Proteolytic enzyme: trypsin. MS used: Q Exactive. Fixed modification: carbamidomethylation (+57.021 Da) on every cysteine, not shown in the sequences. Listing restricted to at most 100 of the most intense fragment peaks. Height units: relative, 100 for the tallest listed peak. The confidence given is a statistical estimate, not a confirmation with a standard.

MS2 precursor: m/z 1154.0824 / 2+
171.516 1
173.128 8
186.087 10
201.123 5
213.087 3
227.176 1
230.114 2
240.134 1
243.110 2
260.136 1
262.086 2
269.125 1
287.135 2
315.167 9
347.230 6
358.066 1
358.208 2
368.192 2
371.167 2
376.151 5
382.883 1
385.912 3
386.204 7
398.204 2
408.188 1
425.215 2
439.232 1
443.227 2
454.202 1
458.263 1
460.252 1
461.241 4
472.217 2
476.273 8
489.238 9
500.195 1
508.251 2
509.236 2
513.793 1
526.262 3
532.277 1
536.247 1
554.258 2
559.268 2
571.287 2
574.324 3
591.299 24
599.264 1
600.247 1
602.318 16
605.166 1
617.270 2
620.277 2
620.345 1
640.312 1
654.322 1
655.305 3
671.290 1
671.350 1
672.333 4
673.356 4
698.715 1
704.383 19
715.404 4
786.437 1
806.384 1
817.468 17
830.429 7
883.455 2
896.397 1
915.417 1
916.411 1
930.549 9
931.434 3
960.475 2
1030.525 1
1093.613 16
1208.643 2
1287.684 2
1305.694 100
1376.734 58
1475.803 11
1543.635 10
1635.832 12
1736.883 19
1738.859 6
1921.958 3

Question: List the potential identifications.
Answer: SLNAGQTCVAPDYLLIDESIK
Confidence: near certain, 99%

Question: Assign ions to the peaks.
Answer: 173.13 = a2, 186.09 = int(NA), 201.12 = b2, 213.09 = int(PD), 227.18 = int(LL), 230.11 = int(QT), 243.11 = int(NAG), 262.09 = int(TC), 269.13 = int(GQT-H2O), 287.14 = int(GQT), 315.17 = b3, 347.23 = y3, 358.21 = a4, 368.19 = b4-H2O, 371.17 = int(NAGQ), 376.15 = int(PDY), 386.20 = b4, 425.22 = b5-H2O, 443.23 = b5, 458.26 = y4-H2O, 476.27 = y4, 489.24 = int(PDYL), 554.26 = b6-NH3, 571.29 = b6, 591.30 = y5, 602.32 = int(PDYLL), 654.32 = b7-H2O, 655.31 = b7-NH3, 672.33 = b7, 704.38 = y6, 715.40 = int(PDYLLI), 817.47 = y7, 930.55 = y8, 931.43 = b9, 1093.61 = y9, 1208.64 = y10, 1287.68 = y11-H2O, 1305.69 = y11, 1376.73 = y12, 1475.80 = y13, 1635.83 = y14, 1736.88 = y15, 1921.96 = y17